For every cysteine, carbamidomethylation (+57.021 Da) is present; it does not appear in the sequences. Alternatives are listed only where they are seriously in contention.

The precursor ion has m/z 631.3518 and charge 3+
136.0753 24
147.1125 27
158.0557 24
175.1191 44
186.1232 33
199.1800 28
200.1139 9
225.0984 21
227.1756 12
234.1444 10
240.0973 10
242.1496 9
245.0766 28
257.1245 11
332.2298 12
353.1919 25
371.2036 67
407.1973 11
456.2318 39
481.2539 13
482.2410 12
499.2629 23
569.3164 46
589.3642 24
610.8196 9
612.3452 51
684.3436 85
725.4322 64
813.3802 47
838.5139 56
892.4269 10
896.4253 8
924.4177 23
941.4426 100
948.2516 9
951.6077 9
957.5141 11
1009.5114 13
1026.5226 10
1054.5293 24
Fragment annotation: 941.4426: b7 | 684.3436: b5 | 371.2036: y3 | 725.4322: y6 | 838.5139: y7 | 612.3452: y5 | 813.3802: b6 | 569.3164: b4 | 456.2318: b3 | 199.1800: int. IL-CO | 245.0766: int. DE | 147.1125: y1 | 353.1919: y3-H2O | 1054.5293: b8 | 924.4177: b7-NH3 | 499.2629: y4 | 225.0984: int. HS | 481.2539: y4-H2O | 227.1756: int. IL | 482.2410: y4-NH3 | 407.1973: b6^2 | 257.1245: int. QQ | 234.1444: y2 | 242.1496: int. QL | 200.1139: b1 | 951.6077: y8
Candidate peptides:
#1 [+43.0058]-RQQLDEQILLLQHSK [99%]
Modified residues: carbamylation on the N-terminus | Molecular formula: C81H138N26O26 | Calculated mass: 1891.0276 Da | Precursor mass error: +3.2 ppm | Explained intensity: 78% | Order not shown by the fragments: none

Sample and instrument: Sample from Homo sapiens. Sample conditions: material: lung tissue; clinical group: adjacent non-tumor lung; method: label-free LC-MS/MS, Q Exactive, basic reversed-phase fractionation; fraction: bRPLC fraction 09. Digested with trypsin. The fragments were produced by HCD.